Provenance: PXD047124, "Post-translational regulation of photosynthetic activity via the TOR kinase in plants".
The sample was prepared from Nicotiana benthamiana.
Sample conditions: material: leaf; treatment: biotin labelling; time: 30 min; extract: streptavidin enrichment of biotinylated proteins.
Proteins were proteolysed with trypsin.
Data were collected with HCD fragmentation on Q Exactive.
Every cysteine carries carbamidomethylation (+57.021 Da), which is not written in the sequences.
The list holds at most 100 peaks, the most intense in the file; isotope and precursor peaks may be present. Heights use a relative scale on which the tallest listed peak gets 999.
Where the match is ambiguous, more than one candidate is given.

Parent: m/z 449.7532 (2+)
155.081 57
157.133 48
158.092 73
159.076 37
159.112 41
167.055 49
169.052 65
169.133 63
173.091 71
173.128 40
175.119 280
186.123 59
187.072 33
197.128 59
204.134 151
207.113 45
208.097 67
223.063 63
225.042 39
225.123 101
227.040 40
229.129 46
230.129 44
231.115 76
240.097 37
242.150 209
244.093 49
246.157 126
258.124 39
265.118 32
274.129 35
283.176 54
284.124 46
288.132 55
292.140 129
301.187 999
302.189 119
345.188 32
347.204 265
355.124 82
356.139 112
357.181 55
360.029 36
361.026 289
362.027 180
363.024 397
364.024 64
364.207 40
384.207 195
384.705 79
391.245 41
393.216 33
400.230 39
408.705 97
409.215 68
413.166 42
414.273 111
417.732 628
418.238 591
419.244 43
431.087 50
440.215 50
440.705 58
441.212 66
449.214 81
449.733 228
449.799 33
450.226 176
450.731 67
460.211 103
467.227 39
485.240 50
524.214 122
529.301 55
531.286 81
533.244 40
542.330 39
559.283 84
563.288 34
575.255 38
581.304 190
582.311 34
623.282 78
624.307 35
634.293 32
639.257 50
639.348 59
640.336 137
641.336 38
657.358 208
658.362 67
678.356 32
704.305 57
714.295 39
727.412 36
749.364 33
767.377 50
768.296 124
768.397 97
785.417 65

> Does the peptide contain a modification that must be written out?
Negative.

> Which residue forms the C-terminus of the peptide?
That is lysine (K).

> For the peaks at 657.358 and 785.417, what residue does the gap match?
A residue mass of 128.059, that of glutamine (Q), matches the observed gap of 128.059.

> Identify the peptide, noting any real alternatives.
LQQDIPGK (0.99)

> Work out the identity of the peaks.
| m/z | ion |
|---|---|
| 186.123 | y2-H2O |
| 204.134 | y2 |
| 225.123 | b2-NH3 |
| 242.150 | b2 |
| 283.176 | y3-H2O |
| 301.187 | y3 |
| 302.189 | y3+i |
| 384.207 | y7-H2O^2 |
| 384.705 | y7-H2O^2+i |
| 393.216 | y7^2 |
| 414.273 | y4 |
| 467.227 | b4-H2O |
| 485.240 | b4 |
| 529.301 | y5 |
| 581.304 | b5-NH3 |
| 582.311 | b5-NH3+i |
| 639.348 | y6-H2O |
| 640.336 | y6-NH3 |
| 641.336 | y6-NH3+i |
| 657.358 | y6 |
| 658.362 | y6+i |
| 678.356 | b6-NH3 |
| 768.397 | y7-NH3 |
| 785.417 | y7 |

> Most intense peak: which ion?
The ion observed at m/z 301.187 is y3. It represents the last 3 residues (PGK), charge 1+.

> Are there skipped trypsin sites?
None.

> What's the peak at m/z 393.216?
At m/z 393.216 the ion is y7^2, which denotes the last 7 residues (QQDIPGK), charge 2+.